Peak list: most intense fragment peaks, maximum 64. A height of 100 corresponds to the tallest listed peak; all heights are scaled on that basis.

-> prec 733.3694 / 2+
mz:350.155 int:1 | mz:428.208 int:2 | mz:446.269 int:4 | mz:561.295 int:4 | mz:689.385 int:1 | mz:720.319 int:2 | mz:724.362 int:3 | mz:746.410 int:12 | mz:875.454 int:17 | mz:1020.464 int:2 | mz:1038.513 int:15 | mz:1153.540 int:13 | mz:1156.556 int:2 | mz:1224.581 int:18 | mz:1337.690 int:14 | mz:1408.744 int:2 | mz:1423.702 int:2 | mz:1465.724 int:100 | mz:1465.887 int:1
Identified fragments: 428.208 = b5; 446.269 = y4; 561.295 = y5; 689.385 = y6; 720.319 = b7; 724.362 = parent-H2O++; 746.410 = y7; 875.454 = y8; 1020.464 = b10; 1038.513 = y9; 1153.540 = y10; 1224.581 = y11; 1465.724 = parent
Likeliest peptide: GALADYEGKDVATR (near certain)
Molecular formula: C62H100N18O23
Calculated mass: 1464.7209 Da
Error: +2.3 ppm
Share of listed intensity explained: 90%
Bond coverage: 8 of 13
Source protein: Zinc finger protein 185 (ZNF185, O15231)
Organism: Homo sapiens
Neutral mass: 1464.724 Da

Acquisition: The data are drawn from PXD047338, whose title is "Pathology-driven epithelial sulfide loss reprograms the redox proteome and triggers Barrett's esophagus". Material from Homo sapiens was analysed. Experimental condition: material: esophageal biopsy. The peptides result from digestion with trypsin. The data come from timsTOF Pro 2.